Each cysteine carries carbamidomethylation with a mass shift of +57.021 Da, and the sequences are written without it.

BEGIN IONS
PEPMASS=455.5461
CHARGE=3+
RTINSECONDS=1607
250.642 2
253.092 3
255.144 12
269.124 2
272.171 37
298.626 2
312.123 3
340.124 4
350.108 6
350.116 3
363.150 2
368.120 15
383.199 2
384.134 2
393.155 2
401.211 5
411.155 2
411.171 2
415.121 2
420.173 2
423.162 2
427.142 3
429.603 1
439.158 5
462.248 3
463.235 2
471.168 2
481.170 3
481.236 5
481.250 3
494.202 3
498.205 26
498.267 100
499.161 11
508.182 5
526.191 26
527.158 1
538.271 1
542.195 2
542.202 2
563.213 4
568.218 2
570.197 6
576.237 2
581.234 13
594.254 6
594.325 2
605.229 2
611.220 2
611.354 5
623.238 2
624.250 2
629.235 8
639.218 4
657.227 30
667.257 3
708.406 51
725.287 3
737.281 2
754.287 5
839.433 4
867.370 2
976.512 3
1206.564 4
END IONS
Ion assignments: 498.267 is y4, 708.406 is y6, 272.171 is y2, 657.227 is b6, 526.191 is b5, 368.120 is int(DDH), 255.144 is y2-NH3, 499.161 is int(DDHM), 629.235 is a6, 481.236 is y4-NH3, 401.211 is y3, 754.287 is b7, 439.158 is int(ADDH), 508.182 is b5-H2O, 611.354 is y5, 839.433 is y7, 1206.564 is y10, 639.218 is b6-H2O, 253.092 is int(DH), 976.512 is y8, 867.370 is b8, 594.325 is y5-NH3, 384.134 is int(DHM), 383.199 is y3-H2O
Sequence: SADDHMPLPEPR
Confidence: 99%
Not ruled out: n/a
PTMs: none; Chemical formula: C57H89N17O20S; Calculated monoisotopic mass: 1363.6190 Da; Error: -1.9 ppm; Bond coverage: 8 of 11; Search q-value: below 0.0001; Source protein: Type I protein secretion ATP-binding protein RsaD (rsaD, A0A0H3C5F7); Stretches of unproven order: S1-A2, P11-R12

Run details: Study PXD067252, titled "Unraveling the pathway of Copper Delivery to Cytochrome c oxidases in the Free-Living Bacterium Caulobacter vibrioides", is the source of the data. In terms of species, the sample is from Caulobacter vibrioides NA1000. Sample conditions: strain: NA1000; material: whole cells. The protease used was trypsin. These spectra were measured on timsTOF Pro.